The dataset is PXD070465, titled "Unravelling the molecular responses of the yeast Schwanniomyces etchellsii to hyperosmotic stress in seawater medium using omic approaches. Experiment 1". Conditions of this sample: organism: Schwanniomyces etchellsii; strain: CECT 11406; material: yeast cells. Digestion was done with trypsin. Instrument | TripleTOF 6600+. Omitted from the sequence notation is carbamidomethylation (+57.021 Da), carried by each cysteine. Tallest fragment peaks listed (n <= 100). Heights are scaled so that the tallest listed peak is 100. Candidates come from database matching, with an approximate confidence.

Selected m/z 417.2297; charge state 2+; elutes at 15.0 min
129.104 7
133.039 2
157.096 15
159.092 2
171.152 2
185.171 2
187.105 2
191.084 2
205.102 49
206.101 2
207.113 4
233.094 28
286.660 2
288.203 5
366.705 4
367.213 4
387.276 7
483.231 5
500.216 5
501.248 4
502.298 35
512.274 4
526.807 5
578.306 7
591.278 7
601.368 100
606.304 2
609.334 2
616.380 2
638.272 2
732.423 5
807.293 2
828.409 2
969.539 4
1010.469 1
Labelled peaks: a2 205.102 | b2 233.094 | y2 288.203 | y6^2 366.705 | y3 387.276 | y4 502.298 | y5 601.368
Top candidate: TMVDVIR
Conf.: 98%
Competing matches: nothing close
Calculated mass: 832.4477 Da
Error: -3.4 ppm
Intensity explained: 67%
Backbone bonds with an ion: 5 of 6
Order taken from the database: I6-R7